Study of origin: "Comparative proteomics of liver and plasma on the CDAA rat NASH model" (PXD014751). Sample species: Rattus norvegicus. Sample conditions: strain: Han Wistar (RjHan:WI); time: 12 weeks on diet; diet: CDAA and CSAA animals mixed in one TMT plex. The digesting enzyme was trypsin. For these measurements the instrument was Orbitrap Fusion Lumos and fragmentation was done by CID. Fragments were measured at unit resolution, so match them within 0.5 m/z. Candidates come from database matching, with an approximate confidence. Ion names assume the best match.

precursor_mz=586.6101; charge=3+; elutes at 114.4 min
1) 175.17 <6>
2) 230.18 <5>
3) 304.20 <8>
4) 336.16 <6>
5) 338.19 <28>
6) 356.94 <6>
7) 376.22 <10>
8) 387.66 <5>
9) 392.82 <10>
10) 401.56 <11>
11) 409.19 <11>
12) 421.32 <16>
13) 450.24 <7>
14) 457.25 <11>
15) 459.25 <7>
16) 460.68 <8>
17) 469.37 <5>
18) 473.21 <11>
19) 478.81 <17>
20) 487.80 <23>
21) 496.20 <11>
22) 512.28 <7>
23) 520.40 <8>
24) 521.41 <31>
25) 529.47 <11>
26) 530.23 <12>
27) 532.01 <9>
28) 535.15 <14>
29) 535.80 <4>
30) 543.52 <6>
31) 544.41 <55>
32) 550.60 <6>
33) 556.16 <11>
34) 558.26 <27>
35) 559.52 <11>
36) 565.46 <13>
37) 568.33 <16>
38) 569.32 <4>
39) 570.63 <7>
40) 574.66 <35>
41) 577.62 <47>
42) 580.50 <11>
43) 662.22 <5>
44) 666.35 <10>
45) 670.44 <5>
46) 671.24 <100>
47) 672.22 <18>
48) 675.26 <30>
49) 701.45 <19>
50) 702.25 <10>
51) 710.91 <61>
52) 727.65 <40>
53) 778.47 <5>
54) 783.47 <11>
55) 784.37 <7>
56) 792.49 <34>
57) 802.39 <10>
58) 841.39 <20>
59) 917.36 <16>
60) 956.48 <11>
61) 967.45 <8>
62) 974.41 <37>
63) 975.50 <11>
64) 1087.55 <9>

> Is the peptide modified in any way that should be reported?
Yes; a TMT 6/10/11-plex tag on the N-terminus and oxidation on M11.

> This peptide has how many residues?
Number of residues: 14.

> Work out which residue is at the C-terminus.
Arginine, symbol R.

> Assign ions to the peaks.
y1 +R 175.17, y2 +Y 338.19, y3 +A 409.19, y4 +M[+15.9949] 556.16, y5 +D 671.24, y5²⁺ 336.16, y6²⁺ +I 392.82, y7 +G 841.39, y7²⁺ 421.32, y9²⁺ +TD 529.47, b3 +[+229.1629]-VGA 457.25, b5 +ED 701.45, b6 +T 802.39, b7 +D 917.36, b7²⁺ 459.25, b8 +G 974.41, b8²⁺ 487.80, b9 +I 1087.55, b9²⁺ 544.41, b11²⁺ +DM[+15.9949] 675.26, b12²⁺ +A 710.91, b13²⁺ +Y 792.49, y9-H2O²⁺ 520.40, b4-H2O 568.33, b7-H2O²⁺ 450.24, b11-H2O²⁺ 666.35, b13-H2O²⁺ 783.47, y8²⁺ or b8-H2O²⁺ 478.81, y8 or b8-H2O 956.48, b4-H2O iso1 569.32, y5 iso1 672.22, b8 iso1 975.50

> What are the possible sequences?
  [+229.1629]-VGAEDTDGIDM[+15.9949]AYR	high

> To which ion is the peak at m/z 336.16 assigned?
The peak at m/z 336.16 is assigned to y5²⁺, which represents the last 5 residues (DMAYR), charge 2+.

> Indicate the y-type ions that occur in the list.
y1, y2, y3, y4, y5, y6, y7 and y9.

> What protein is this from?
Alanine--tRNA ligase, cytoplasmic (Aars1, P50475), residues 283 to 296.